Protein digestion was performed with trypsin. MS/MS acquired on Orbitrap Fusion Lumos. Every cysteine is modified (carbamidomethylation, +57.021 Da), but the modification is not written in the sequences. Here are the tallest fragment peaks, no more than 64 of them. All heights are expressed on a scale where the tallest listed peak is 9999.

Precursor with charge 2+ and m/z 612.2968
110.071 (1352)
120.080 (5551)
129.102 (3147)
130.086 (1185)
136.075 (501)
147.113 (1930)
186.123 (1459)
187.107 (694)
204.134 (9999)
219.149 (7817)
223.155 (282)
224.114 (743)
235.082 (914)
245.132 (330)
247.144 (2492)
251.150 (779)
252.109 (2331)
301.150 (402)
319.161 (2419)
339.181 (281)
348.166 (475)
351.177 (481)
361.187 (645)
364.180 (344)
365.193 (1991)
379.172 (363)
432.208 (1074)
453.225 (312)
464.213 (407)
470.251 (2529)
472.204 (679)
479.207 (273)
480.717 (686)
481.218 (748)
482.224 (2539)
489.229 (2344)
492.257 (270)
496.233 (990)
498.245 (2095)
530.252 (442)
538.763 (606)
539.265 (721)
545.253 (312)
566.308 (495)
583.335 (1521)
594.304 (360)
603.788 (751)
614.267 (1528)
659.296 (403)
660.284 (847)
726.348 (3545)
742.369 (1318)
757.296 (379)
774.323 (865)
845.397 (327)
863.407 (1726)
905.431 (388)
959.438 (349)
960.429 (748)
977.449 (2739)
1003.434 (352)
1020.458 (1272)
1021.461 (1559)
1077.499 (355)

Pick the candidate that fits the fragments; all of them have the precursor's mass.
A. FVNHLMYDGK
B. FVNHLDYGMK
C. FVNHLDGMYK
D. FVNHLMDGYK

Candidate A. Matched ions (b and y): 17 for A, 11 for B, 11 for C and 13 for D.

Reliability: high
Labelled peaks: y2+ at 204.134, a2+ at 219.149, Imm-F at 120.080, y6+ at 726.348, y1-H2O+ at 129.102, y8+ at 977.449, y4+ at 482.224, a4+ at 470.251, b2+ at 247.144, y3+ at 319.161, y8++ at 489.229, int NH at 252.109, b4+ at 498.245, int NHL at 365.193, y1+ at 147.113, y7+ at 863.407, b8+ isotope at 1021.461, y2-H2O+ at 186.123, Imm-H at 110.071, b6+ at 742.369, b8+ at 1020.458, y1-NH3+ at 130.086, y7++ at 432.208, int NHLM at 496.233, int HL at 251.150, precursor-NH3++ at 603.788, b4-NH3+ at 481.218, y8-NH3+ at 960.429, int NH-CO at 224.114, y9++ isotope at 539.265, y2-NH3+ at 187.107, y8-NH3++ at 480.717, b3+ at 361.187, y9++ at 538.763, Imm-Y at 136.075, int VNH at 351.177, y9-NH3++ at 530.252, y4-H2O+ at 464.213, y3-H2O+ at 301.150, b7+ at 905.431, b5-NH3+ at 594.304, b8-NH3+ at 1003.434, y8-H2O+ at 959.438, int LM at 245.132, y7-H2O+ at 845.397, b7++ at 453.225, int HLMY at 545.253, int HL-CO at 223.155